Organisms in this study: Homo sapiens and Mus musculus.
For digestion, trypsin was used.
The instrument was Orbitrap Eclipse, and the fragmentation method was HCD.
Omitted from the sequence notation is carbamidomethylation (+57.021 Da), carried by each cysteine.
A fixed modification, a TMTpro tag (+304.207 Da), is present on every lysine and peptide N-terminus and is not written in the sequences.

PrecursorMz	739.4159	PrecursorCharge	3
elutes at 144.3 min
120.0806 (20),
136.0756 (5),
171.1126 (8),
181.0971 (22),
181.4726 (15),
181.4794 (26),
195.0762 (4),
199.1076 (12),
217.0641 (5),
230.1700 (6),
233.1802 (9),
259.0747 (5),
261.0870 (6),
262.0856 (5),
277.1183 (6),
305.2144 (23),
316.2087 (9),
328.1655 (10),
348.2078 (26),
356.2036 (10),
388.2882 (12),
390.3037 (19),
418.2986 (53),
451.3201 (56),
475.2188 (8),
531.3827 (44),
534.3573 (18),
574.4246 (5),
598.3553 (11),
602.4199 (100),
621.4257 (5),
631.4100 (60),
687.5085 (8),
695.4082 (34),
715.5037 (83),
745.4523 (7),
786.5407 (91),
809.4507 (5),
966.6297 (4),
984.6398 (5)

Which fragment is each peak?
120.0806	imm(F)
171.1126	int(PT-CO)
181.0971	int(PT-H2O)
199.1076	int(PT)
262.0856	int(M(+15.99)N)
277.1183	int(FE)
305.2144	intact tag
316.2087	y3-CH4SO 2+
348.2078	y3 2+
390.3037	a1
418.2986	b1
451.3201	y1
475.2188	int(PTFE)
531.3827	b2
534.3573	y2-CH4SO
574.4246	a3
598.3553	y2
602.4199	b3
631.4100	y3-CH4SO
687.5085	a4
695.4082	y3
715.5037	b4
745.4523	y4-CH4SO
786.5407	b5
809.4507	y4
966.6297	b7-H2O
984.6398	b7

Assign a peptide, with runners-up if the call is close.
ILALAPTFEM(+15.99)NPM(+15.99)K, probability 0.99

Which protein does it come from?
Contactin-1 (CNTN1, Q12860, Homo sapiens), residues 408 to 421 (shared; other genes: 1).

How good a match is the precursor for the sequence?
The theoretical value, m/z 739.4153, yields a relative error of +0.8 ppm.

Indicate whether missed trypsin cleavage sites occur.
None.

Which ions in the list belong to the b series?
b1, b2, b3, b4, b5 and b7.